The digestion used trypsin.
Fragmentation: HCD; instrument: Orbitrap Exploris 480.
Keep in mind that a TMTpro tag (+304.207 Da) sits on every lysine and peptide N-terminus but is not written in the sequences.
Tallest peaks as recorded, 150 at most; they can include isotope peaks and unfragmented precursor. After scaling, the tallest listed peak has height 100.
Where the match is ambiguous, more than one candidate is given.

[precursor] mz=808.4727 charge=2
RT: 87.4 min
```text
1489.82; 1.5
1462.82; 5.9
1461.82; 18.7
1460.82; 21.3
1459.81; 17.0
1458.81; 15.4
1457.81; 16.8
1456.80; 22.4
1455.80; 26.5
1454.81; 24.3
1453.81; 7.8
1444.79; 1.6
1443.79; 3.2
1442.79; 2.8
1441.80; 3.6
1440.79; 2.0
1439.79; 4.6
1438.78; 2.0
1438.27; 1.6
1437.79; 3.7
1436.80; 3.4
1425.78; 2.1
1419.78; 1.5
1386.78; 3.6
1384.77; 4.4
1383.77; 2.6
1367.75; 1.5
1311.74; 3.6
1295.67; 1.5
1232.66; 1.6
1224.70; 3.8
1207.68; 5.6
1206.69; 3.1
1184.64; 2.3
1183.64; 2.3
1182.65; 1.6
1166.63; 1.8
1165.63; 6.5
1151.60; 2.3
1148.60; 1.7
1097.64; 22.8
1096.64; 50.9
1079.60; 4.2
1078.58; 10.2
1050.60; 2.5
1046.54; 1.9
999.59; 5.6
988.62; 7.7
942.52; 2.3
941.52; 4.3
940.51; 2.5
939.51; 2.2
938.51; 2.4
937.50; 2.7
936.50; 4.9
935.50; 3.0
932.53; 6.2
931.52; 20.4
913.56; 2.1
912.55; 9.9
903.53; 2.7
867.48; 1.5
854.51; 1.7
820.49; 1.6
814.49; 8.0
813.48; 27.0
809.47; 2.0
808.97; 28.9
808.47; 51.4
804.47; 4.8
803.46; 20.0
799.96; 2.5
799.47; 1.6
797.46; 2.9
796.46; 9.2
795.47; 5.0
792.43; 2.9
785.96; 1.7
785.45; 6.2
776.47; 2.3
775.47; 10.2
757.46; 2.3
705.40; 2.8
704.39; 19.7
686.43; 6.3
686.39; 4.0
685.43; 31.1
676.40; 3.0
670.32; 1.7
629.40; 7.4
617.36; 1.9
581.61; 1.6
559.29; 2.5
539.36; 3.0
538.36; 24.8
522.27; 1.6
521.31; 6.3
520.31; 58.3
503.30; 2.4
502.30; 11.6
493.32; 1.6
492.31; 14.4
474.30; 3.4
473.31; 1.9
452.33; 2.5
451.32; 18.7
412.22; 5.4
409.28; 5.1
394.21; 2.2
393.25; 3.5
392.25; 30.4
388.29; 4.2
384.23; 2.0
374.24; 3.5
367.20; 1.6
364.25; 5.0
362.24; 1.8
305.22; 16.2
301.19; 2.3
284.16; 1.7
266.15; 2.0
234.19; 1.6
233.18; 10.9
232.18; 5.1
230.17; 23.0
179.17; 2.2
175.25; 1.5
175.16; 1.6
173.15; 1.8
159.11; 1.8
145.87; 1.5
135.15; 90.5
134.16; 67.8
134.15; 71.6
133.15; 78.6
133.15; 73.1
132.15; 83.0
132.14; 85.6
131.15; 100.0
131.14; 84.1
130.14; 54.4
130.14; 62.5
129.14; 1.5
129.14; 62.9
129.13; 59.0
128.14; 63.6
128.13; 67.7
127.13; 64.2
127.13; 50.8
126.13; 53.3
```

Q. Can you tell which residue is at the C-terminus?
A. Lysine, symbol K.

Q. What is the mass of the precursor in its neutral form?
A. 1614.931 Da. Working: subtract the proton mass 1.00728 from the m/z, then multiply by 2.

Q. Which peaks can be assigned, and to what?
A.
131.15 reporter ion
135.15 reporter ion
132.14 reporter ion
131.14 reporter ion
132.15 reporter ion
133.15 reporter ion
133.15 reporter ion
134.15 reporter ion
134.16 reporter ion
128.13 reporter ion
127.13 reporter ion
128.14 reporter ion
129.14 reporter ion
130.14 reporter ion
129.13 reporter ion
520.31 b2
130.14 reporter ion
126.13 reporter ion
808.47 precursor^2
1096.64 y7
127.13 reporter ion
685.43 y3
392.25 b1
808.97 precursor^2 13C
813.48 y4
538.36 y2
1097.64 y7 13C
931.52 b6
803.46 b5
704.39 b4
451.32 y1
305.22 cleaved tag
492.31 a2
502.30 b2-18
775.47 a5
1078.58 b7
912.55 y5
796.46 y4-17
814.49 y4 13C
1165.63 b8
686.43 y3 13C
521.31 b2 13C
785.45 b5-18
932.53 b6 13C
999.59 y6
1207.68 y8-17
412.22 QPSV internal
364.25 a1
795.47 y4-18
804.47 b5 13C
686.39 b4-18
1224.70 y8
393.25 b1 13C
1206.69 y8-18
539.36 y2 13C
676.40 a4
797.46 y4-17 13C
705.40 b4 13C
903.53 a6
559.29 PSVQF internal
452.33 y1 13C
799.96 precursor-17^2
1050.60 a7
503.30 b2-18 13C
776.47 a5 13C
913.56 y5 13C
809.47 precursor^2 13C2
266.15 PSV-18 internal
617.36 b3
1166.63 b8 13C
284.16 PSV internal
1148.60 b8-17
799.47 precursor-18^2
493.32 a2 13C
129.14 reporter ion

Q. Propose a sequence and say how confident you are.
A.
#1 SQPSVQFSK: 0.99

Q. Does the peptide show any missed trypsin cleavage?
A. No, none.

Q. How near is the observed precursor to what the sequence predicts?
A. Calculated m/z 808.4686 implies an error of +5.1 ppm.

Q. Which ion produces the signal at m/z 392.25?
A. The peak at m/z 392.25 is b1: the first residue (S), charge 1+.

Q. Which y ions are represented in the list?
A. y1, y2, y3, y4, y5, y6, y7 and y8.